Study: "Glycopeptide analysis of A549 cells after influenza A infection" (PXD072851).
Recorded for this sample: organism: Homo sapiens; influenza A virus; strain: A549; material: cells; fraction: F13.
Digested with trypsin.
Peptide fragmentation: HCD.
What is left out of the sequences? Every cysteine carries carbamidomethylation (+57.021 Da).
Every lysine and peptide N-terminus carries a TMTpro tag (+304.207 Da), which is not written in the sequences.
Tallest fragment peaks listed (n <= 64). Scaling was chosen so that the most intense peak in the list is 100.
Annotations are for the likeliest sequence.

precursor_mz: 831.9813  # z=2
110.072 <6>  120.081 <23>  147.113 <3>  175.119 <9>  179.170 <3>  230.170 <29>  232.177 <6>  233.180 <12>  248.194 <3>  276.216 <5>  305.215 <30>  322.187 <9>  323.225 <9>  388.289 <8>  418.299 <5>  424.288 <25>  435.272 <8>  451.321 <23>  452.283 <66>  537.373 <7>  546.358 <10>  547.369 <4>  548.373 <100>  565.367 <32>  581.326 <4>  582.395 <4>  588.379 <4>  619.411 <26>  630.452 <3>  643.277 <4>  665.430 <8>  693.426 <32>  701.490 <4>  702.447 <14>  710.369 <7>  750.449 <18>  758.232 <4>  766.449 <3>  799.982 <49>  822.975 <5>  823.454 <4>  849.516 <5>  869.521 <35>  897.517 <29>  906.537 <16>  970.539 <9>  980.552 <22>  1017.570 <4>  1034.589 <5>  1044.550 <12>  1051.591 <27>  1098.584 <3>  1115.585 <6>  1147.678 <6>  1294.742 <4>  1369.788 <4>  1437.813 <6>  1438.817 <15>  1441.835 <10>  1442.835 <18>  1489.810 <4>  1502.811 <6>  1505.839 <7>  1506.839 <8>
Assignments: y1 = 451.321, y2 = 548.373, y3 = 619.411, y4 = 766.449, y6 = 970.539, b1 = 452.283, b2 = 565.367, b3 = 693.426, b4 = 750.449, b5 = 897.517, b6 = 1044.550, b7 = 1115.585, y4-CH4SO = 702.447, y5-CH4SO = 849.516, y6-CH4SO = 906.537, y7-CH4SO = 1034.589, y8-CH4SO = 1147.678, b6-CH4SO = 980.552, b7-CH4SO = 1051.591, a1 = 424.288, a2 = 537.373, a3 = 665.430, a5 = 869.521, p-CH4SO(2+) = 799.982, p-H2O(2+) = 822.975, imm F = 120.081, cleaved tag = 305.215
Interpretation: FLQGFM(ox)APK
Reliability: confident, 99%
Modifications: oxidation on M6
Elemental formula: C66[13C]14H125N13[15N]4O18S
Precursor mass error: +1.2 ppm
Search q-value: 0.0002
Protein's organism: Homo sapiens
Stretches of unproven order: none